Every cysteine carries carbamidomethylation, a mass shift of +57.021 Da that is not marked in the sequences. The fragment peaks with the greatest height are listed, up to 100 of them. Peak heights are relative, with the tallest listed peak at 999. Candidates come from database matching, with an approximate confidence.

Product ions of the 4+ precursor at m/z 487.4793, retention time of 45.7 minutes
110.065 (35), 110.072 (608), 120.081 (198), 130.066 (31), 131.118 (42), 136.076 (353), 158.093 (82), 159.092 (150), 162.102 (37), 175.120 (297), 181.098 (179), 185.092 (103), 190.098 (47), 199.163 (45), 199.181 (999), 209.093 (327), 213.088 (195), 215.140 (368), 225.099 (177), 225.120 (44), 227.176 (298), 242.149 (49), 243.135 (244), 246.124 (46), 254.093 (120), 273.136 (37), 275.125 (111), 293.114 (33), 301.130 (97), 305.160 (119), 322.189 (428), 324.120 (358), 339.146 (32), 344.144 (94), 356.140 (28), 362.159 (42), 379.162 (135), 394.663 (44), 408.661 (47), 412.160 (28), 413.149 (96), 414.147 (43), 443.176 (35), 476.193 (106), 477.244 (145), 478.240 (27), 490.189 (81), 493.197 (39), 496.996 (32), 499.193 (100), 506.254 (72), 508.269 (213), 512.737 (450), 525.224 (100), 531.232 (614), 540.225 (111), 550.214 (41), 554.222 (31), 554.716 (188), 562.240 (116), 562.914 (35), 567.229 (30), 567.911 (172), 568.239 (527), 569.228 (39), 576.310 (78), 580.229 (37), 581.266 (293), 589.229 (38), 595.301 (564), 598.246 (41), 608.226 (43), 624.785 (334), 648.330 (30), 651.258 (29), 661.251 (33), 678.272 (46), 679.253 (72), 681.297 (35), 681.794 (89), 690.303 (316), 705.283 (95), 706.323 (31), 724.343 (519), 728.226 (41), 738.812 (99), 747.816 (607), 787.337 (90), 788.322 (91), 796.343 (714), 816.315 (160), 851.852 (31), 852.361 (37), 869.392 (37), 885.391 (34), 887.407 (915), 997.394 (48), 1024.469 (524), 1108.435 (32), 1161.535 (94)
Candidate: LLQ(deam)PDMSHHYESWFR (fairly high); LLQPDMSHHYESWFR with an M+1 precursor (very low)
A deamidated peptide is hard to tell from a heavier isotope of the unmodified one.
PTMs: deamidation on Q3 | Precursor mass error: +5.1 ppm | Bonds covered: 13 of 14 | Protein: Transcription factor Sp6 (SP6, Q3SY56) | Organism: Homo sapiens | Measured neutral mass: 1945.888 Da | Residues the ladder does not order: none
Fragment ions for the first candidate: 110.072 Imm-H | 120.081 Imm-F | 136.076 Imm-Y | 158.093 y1-17 | 159.092 Imm-W | 175.120 y1 | 185.092 internal PD-28 | 199.181 a2 | 213.088 internal PD | 215.140 internal LQ(deam)-28 | 225.099 internal SH | 227.176 b2 | 243.135 internal LQ(deam) | 246.124 y3-17(2+) | 273.136 internal HY-28 | 275.125 internal HH | 293.114 internal YE | 301.130 internal HY | 305.160 y2-17 | 322.189 y2 | 356.140 internal MSH | 362.159 internal SHH | 493.197 internal MSHH | 508.269 y3 | 512.737 y7(2+) | 525.224 internal SHHY | 531.232 y12(3+) | 567.229 internal HHYE | 581.266 y8(2+) | 595.301 y4 | 624.785 y9(2+) | 681.297 y10-18(2+) | 681.794 y10-17(2+) | 690.303 y10(2+) | 705.283 internal PDMSHH | 724.343 y5 | 738.812 y11-18(2+) | 747.816 y11(2+) | 787.337 y12-18(2+) | 796.343 y12(2+) | 851.852 y13-18(2+) | 852.361 y13-18(2+) iso1 | 869.392 y6-18 | 887.407 y6 | 1024.469 y7 | 1161.535 y8

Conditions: The sample comes from Homo sapiens. Proteins were subjected to digestion with trypsin. Spectra were acquired by HCD fragmentation.